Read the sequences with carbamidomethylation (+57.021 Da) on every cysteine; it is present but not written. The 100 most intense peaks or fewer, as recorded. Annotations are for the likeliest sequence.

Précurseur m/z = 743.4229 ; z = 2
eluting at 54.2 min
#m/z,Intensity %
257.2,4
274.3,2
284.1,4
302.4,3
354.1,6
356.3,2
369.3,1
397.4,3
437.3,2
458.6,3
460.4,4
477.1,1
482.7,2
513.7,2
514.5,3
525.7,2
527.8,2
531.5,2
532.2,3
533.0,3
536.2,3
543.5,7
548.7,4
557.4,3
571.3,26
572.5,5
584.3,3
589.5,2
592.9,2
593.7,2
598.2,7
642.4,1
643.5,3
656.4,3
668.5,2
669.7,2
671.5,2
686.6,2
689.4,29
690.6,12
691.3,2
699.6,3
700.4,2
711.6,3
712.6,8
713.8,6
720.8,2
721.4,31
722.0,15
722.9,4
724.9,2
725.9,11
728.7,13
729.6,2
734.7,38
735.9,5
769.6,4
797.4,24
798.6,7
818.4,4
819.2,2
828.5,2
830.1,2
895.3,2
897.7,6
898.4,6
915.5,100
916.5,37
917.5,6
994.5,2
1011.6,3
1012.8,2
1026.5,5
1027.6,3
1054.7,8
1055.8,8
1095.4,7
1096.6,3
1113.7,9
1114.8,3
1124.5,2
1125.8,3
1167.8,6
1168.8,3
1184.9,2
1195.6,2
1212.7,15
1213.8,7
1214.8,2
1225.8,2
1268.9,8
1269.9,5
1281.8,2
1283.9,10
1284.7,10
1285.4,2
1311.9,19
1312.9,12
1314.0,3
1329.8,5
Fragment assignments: 257.2 y2-NH3, 284.1 b3-H2O, 397.4 b4-H2O, 460.4 y4, 571.3 b5, 572.5 b5 M+1, 689.4 y7, 690.6 y7 M+1, 734.7 precursor-H2O(2+), 797.4 b7, 798.6 b7 M+1, 818.4 y8, 915.5 y9, 916.5 y9 M+1, 1026.5 b10, 1027.6 b10 M+1, 1113.7 b11, 1114.8 b11 M+1, 1212.7 b12, 1213.8 b12 M+1, 1311.9 b13, 1312.9 b13 M+1
Best match: SITLRPEGTASVVR
Chance of being right: 0.99
Formula: C63H112N20O21; Observed mass: 1484.831 Da; Order not fixed by the main ion series: S1-R5, G8-A10

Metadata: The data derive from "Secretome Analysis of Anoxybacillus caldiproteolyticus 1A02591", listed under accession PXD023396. The sample under study is from Thermaerobacillus caldiproteolyticus. Recorded for this sample: strain: 1A02591; material: culture supernatant (secretome); medium: casein medium (0.3% casein, 0.2% yeast extract, artificial seawater, pH 7.5); time: 12 h growth at 55°C; extract: TCA/acetone precipitated proteins, trypsin digest; genome: JAEILW000000000. The proteins were cleaved with trypsin. The fragmentation method was CID, and the measurements were made on LTQ Orbitrap Elite. Fragments were measured at unit resolution, so match them within 0.5 m/z.